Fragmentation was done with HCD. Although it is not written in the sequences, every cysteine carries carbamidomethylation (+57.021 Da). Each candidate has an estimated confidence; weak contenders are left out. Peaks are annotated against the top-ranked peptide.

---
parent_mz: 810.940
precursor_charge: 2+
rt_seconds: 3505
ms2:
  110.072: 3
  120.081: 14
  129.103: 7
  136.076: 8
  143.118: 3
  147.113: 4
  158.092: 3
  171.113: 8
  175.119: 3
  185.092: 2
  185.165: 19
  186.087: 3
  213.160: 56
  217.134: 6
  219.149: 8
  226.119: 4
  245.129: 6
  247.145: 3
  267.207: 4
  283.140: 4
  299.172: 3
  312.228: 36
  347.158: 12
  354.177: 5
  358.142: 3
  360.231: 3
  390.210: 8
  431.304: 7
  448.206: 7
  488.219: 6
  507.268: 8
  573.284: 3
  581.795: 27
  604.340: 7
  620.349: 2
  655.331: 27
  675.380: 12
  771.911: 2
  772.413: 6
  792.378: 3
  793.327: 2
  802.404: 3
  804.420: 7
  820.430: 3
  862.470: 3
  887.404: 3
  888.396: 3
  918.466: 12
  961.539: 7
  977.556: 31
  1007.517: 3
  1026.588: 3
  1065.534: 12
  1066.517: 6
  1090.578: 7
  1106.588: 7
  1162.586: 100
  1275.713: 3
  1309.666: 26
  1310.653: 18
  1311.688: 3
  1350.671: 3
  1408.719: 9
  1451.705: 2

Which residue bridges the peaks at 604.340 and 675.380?
Measured gap 71.040 versus residue mass 71.037: a match to alanine (A).

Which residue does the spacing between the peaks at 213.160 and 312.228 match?
The gap equals 99.068 and corresponds to valine (V), which has a residue mass of 99.068.

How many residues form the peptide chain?
The peptide has 15 residues.

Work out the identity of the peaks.
ion	m/z
y1+	175.12
y4+	390.21
y6+	604.34
y7+	675.38
y8+	804.42
y9+	918.47
y10+	1065.53
y11+	1162.59
y11++	581.80
y12+	1309.67
y12++	655.33
y13+	1408.72
b2+	213.16
b3+	312.23
y1-NH3+	158.09
y11-NH3++	573.28
a2+	185.17
int. LG-CO	143.12
int. LG	171.11
int. FP-CO	217.13
int. VF-CO	219.15
int. FP	245.13
int. VF	247.15
int. LVF	360.23
immonium F	120.08

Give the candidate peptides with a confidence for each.
  VLVFPFNEATLGASR | 0.99

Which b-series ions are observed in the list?
b2 and b3.

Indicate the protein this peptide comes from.
Probable tubulin polyglutamylase TTLL2 (TTLL2, Q9BWV7), residues 557 to 571.

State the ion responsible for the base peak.
The ion at m/z 1162.586 is y11+, corresponding to the last 11 residues (PFNEATLGASR), charge 1+.